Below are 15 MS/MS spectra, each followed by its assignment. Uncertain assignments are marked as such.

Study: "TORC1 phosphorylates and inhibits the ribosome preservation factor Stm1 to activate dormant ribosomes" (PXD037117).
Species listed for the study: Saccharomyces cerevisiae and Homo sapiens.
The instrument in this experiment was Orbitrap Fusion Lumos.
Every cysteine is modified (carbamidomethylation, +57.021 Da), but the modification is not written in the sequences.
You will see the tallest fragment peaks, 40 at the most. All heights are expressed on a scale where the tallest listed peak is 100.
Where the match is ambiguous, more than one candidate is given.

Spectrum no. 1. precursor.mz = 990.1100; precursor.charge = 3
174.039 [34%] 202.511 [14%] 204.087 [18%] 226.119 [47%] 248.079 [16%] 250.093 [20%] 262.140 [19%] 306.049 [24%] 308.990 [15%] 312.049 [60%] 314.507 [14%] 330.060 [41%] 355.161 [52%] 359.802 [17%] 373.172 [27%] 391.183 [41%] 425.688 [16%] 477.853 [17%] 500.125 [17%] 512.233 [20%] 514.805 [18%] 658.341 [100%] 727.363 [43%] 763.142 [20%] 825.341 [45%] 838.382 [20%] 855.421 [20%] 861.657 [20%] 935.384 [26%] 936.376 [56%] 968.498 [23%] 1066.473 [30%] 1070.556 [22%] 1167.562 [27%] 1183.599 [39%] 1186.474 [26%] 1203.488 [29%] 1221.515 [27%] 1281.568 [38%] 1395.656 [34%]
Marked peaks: -
First choice: none found

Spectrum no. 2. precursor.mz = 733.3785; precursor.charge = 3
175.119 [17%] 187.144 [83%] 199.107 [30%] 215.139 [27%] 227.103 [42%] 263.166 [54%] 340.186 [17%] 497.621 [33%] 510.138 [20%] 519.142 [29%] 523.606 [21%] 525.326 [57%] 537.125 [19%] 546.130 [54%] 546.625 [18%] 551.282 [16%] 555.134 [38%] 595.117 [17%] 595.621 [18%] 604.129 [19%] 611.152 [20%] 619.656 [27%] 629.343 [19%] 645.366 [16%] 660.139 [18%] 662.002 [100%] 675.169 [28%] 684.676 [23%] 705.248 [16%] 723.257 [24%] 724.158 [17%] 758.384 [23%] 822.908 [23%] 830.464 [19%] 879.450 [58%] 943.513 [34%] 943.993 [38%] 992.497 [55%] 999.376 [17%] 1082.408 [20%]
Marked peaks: -
First choice: no peptide assigned

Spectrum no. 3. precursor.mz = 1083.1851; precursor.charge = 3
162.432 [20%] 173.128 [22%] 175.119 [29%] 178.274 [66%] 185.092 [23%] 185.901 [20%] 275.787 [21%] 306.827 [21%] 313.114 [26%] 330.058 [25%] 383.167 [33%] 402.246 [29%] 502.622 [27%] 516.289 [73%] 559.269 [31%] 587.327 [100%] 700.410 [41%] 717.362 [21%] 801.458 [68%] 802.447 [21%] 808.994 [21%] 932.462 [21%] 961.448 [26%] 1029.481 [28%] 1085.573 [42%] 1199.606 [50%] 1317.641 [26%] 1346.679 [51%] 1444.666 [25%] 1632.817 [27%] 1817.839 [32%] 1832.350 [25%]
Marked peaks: -
First choice: not identified

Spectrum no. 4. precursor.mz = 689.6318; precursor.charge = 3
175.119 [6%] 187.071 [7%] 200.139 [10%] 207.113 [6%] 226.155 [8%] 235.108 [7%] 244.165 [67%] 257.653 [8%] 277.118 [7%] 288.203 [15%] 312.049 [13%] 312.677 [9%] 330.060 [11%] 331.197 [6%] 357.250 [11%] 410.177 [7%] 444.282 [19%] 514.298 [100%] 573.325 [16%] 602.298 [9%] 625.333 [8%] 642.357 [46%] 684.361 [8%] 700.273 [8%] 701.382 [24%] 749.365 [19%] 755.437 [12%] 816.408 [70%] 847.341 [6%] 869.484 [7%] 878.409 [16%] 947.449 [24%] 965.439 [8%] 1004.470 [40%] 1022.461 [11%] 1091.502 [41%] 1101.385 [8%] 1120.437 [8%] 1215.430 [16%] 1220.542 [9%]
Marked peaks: 244.165 is y2+, 357.250 is y3+, 444.282 is y4+, 573.325 is y5+, 701.382 is y6+, 816.408 is y7+, 947.449 is y8+, 1004.470 is y9+, 1091.502 is y10+, 1220.542 is y11+, 200.139 is b2+, 700.273 is b6+, 847.341 is b7+, 1120.437 is b10+, 226.155 is y2-H2O+, 684.361 is y6-NH3+, 602.298 is b6-H3PO4+, 749.365 is b7-H3PO4+, 878.409 is b8-H3PO4+, 965.439 is b9-H3PO4+, 1022.461 is b10-H3PO4+, 207.113 is int(SF-CO), 235.108 is int(SF), 277.118 is int(FE)
First choice: AKT(ph)MTSFESGMDQESLPK
Assignment confidence: low, 45%
Lower-ranked matches: AKTMT(ph)SFESGMDQESLPK (very low, 30%); AKTMTS(ph)FESGMDQESLPK (very low, 25%)
These differ only in where the modification sits.

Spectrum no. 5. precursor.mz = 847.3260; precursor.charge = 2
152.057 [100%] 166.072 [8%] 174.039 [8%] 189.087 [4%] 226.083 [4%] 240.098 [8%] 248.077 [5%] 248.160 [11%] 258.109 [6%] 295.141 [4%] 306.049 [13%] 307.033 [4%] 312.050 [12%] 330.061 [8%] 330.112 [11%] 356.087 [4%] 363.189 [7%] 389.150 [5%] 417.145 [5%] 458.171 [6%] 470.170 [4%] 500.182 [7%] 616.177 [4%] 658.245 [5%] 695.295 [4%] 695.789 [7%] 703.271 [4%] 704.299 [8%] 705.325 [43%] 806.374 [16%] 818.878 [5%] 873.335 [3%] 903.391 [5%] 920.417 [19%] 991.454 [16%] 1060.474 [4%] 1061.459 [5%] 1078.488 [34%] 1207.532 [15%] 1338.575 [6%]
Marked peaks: 248.160 is y2+, 363.189 is y3+, 705.325 is y6+, 806.374 is y7+, 920.417 is y8+, 991.454 is y9+, 1078.488 is y10+, 1207.532 is y11+, 1338.575 is y12+, 189.087 is b2+, 356.087 is b3+, 616.177 is b5+, 903.391 is y8-NH3+, 1060.474 is y10-H2O+, 1061.459 is y10-NH3+, 704.299 is y13-H3PO4++, 258.109 is b3-H3PO4+, 389.150 is b4-H3PO4+, 458.171 is int(PNMD)
First choice: STS(ph)MESANTPNMDTK
Assignment confidence: high, 90%
Lower-ranked matches: S(ph)TSMESANTPNMDTK (very low, 5%)
These differ only in where the modification sits.
Precursor error: +0.1 ppm | Backbone bonds with an ion: 10 of 14 | Residues whose order the peaks leave open: S1-T2, P10-M12, T14-K15

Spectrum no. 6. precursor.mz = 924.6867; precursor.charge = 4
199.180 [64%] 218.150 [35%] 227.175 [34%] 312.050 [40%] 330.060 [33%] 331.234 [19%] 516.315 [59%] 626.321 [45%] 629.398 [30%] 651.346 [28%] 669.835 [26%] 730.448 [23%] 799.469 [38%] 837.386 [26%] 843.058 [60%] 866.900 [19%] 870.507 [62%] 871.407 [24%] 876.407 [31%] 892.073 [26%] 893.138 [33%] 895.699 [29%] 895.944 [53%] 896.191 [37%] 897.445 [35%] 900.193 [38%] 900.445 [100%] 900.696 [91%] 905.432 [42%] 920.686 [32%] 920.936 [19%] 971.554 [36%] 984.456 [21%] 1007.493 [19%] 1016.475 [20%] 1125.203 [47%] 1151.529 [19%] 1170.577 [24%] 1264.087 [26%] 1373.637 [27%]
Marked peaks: -
First choice: no reliable match

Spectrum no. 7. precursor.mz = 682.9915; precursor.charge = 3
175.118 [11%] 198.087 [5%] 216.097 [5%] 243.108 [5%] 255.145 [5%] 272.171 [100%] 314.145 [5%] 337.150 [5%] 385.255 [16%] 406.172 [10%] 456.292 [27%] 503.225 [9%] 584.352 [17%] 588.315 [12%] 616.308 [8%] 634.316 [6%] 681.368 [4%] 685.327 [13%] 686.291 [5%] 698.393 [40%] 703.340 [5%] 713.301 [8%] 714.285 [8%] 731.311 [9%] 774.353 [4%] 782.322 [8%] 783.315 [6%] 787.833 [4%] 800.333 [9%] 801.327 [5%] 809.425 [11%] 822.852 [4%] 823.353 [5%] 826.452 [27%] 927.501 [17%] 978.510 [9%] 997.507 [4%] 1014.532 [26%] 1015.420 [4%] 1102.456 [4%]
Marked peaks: 175.118 is y1+, 272.171 is y2+, 385.255 is y3+, 456.292 is y4+, 584.352 is y5+, 698.393 is y6+, 826.452 is y7+, 927.501 is y8+, 1014.532 is y9+, 731.311 is b6+, 255.145 is y2-NH3+, 681.368 is y6-NH3+, 809.425 is y7-NH3+, 997.507 is y9-NH3+, 337.150 is b3-NH3+, 713.301 is b6-H2O+, 714.285 is b6-NH3+, 800.333 is b7-H2O+, 1015.420 is b9-H2O+, 1102.456 is b10-H2O+, 198.087 is int(SQ-H2O), 216.097 is int(SQ), 243.108 is int(QN), 314.145 is int(NQA), 801.327 is b7-H2O+ iso1
First choice: QPQS(ph)PLSSQSTQNQAIPR
Assignment confidence: high, 95%
Precursor error: -0.2 ppm | Backbone bonds with an ion: 10 of 17 | Residues whose order the peaks leave open: Q1-L6, S7-Q9

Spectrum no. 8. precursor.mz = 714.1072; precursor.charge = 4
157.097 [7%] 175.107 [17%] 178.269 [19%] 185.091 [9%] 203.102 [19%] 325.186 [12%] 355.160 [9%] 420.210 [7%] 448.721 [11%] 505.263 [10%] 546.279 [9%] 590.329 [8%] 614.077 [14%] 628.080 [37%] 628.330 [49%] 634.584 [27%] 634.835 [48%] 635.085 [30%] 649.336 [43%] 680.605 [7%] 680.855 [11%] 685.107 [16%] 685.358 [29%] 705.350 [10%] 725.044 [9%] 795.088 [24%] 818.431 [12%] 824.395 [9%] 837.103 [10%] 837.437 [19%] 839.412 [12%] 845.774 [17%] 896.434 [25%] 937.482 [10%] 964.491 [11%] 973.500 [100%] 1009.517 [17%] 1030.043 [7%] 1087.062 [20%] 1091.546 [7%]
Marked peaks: -
First choice: no reliable match

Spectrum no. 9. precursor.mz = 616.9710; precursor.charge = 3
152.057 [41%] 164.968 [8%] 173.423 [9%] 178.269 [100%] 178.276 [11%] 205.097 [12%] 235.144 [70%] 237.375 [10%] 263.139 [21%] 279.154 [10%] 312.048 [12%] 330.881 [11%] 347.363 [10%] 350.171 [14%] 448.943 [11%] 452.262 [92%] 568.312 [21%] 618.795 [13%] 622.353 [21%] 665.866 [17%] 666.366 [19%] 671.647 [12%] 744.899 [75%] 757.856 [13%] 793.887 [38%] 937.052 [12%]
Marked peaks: -
First choice: unassigned

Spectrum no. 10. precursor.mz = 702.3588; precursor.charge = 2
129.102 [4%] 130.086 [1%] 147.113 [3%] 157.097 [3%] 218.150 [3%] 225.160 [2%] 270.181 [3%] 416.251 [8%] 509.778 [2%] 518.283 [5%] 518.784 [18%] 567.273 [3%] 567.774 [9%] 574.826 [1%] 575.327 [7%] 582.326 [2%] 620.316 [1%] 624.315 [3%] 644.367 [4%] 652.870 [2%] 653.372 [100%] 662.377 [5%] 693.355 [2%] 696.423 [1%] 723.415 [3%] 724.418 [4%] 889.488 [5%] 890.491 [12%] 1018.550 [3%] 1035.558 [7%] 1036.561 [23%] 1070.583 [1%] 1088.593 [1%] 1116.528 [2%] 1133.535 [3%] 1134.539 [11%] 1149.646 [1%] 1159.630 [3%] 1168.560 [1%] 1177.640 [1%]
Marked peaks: -
First choice: not identified

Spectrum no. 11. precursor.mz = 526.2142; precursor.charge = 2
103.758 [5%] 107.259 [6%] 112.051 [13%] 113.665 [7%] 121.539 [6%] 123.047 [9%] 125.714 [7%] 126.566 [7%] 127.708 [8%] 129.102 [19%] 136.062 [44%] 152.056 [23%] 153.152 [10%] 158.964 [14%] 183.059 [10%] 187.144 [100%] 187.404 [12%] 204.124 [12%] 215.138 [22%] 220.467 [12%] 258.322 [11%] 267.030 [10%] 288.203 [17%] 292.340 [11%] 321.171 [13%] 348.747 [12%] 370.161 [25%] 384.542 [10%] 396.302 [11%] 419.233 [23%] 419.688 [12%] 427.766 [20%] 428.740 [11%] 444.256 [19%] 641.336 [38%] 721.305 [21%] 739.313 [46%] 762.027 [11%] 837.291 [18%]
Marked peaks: -
First choice: not identified

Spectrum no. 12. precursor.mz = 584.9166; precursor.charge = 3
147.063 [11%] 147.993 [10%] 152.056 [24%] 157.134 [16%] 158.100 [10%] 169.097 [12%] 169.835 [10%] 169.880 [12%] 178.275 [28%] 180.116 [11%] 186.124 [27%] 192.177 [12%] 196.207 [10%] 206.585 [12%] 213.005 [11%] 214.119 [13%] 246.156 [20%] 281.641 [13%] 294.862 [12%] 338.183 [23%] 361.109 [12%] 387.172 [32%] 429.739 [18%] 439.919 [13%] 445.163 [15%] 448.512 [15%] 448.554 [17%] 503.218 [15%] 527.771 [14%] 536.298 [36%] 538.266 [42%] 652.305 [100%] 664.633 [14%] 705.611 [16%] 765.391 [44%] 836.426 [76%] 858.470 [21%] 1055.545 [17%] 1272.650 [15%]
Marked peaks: -
First choice: unknown

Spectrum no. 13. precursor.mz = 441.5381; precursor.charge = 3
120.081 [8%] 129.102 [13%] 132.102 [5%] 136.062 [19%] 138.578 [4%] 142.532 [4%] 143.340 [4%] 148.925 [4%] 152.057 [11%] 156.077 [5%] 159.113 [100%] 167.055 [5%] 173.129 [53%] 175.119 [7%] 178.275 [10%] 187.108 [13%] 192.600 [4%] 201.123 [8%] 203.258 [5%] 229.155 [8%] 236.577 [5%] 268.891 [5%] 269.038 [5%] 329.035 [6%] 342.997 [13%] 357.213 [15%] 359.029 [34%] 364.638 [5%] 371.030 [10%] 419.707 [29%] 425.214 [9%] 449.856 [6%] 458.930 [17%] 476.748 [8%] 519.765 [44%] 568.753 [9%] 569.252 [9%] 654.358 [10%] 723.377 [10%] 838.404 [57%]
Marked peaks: 175.119 is y1+, 425.214 is y3+, 654.358 is y5+, 568.753 is y9++, 187.108 is b2+, 723.377 is y6-H3PO4+, 838.404 is y7-H3PO4+, 419.707 is y7-H3PO4++, 519.765 is y9-H3PO4++, 159.113 is a2+, 173.129 is int(SI-CO), 201.123 is int(SI), 569.252 is y9++ iso1
First choice: SVSIDS(ph)TKYSR
Assignment confidence: high, 90%
Lower-ranked matches: SVSIDST(ph)KYSR (very low, 5%)
These differ only in where the modification sits.
Precursor error: +0.7 ppm | Backbone bonds with an ion: 4 of 10 | Residues whose order the peaks leave open: S1-V2, S3-S6, T7-K8, Y9-S10

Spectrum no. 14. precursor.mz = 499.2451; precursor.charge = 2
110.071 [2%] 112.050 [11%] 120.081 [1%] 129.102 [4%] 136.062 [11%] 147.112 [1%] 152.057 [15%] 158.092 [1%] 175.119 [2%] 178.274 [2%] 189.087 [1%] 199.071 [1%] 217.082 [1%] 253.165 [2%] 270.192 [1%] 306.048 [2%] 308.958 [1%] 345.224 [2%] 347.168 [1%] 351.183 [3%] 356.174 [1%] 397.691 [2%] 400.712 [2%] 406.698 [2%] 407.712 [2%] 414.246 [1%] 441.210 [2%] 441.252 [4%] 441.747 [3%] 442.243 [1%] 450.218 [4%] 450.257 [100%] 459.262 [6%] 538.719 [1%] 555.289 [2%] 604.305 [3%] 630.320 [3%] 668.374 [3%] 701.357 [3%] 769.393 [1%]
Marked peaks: 175.119 is y1+, 345.224 is y3+, 270.192 is b2+, 158.092 is y1-NH3+, 414.246 is y4-H3PO4+, 630.320 is y6-H3PO4+, 253.165 is b2-NH3+, 555.289 is b5-H3PO4+, 668.374 is b6-H3PO4+, 450.257 is precursor-H3PO4++, 189.087 is int(SE-CO), 199.071 is int(SE-H2O), 217.082 is int(SE)
First choice: LRSES(ph)LGR
Assignment confidence: moderate, 80%
Lower-ranked matches: LRS(ph)ESLGR (very low, 15%)
These differ only in where the modification sits.

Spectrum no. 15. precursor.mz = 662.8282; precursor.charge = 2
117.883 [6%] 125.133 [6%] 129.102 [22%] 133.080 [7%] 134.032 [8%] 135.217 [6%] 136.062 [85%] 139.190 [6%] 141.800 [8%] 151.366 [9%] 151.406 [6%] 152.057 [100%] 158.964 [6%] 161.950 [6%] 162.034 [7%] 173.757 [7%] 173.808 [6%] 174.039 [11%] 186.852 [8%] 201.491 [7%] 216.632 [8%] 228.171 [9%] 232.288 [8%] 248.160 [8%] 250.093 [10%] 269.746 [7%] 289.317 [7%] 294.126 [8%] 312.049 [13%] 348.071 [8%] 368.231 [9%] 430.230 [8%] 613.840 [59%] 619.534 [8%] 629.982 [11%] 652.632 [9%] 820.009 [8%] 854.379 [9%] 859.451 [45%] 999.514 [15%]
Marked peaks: -
First choice: no peptide assigned